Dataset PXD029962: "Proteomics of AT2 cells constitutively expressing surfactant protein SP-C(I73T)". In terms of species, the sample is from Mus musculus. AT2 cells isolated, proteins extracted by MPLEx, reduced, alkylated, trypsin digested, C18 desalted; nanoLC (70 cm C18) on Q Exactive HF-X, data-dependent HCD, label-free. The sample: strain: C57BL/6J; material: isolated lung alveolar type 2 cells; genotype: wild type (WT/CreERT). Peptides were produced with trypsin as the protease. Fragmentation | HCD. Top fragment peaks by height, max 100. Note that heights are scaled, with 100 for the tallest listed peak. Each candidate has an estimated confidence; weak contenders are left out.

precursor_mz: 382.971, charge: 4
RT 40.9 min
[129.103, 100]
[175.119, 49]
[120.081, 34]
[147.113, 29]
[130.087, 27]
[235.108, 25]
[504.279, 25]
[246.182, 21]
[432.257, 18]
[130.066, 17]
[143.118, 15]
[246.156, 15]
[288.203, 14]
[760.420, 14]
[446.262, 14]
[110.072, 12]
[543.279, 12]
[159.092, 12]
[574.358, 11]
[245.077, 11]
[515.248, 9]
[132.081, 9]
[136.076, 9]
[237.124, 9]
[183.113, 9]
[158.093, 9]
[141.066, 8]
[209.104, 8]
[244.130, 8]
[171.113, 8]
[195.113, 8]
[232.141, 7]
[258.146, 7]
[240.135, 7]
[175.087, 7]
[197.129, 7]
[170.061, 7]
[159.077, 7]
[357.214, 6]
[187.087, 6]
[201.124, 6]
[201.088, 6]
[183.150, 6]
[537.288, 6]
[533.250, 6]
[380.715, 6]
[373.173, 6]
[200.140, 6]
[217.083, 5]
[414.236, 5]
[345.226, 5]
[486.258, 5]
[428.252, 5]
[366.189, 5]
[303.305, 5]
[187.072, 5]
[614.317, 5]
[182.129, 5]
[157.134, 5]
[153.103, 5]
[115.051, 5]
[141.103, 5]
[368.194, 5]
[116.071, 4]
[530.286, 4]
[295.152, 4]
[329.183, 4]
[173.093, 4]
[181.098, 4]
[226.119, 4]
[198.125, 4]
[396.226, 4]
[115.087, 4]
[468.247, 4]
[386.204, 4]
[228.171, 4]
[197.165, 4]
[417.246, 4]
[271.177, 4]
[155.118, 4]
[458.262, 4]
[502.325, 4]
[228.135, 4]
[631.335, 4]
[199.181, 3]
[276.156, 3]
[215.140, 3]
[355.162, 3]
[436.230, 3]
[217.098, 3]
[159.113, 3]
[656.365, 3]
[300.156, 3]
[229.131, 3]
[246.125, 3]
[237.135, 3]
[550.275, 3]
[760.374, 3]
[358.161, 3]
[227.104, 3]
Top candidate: AVKDELLGEKAEVK
Estimated probability: 0.99
Formula: C67H117N17O23
Calculated mass: 1527.8508 Da
Backbone bonds with an ion: 9 of 13
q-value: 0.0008
Organism: Mus musculus
Measured neutral mass: 1527.855 Da
Stretches of unproven order: A1-V2, K3-D4, G8-E9, A11-E12
Labelled peaks:
147.11 → y1+
246.18 → y2+
446.26 → y4+
574.36 → y5+
760.42 → y7+
380.72 → y7++
171.11 → b2+
414.24 → b4+
543.28 → b5+
656.37 → b6+
129.10 → y1-H2O+
130.09 → y1-NH3+
228.17 → y2-H2O+
357.21 → y3-H2O+
428.25 → y4-H2O+
153.10 → b2-H2O+
141.10 → b3-H2O++
396.23 → b4-H2O+
143.12 → a2+
300.16 → int. LGE
329.18 → int. EKA
355.16 → int. KDE-H2O
358.16 → int. DEL
373.17 → int. KDE
386.20 → int. GEKA
486.26 → int. KDEL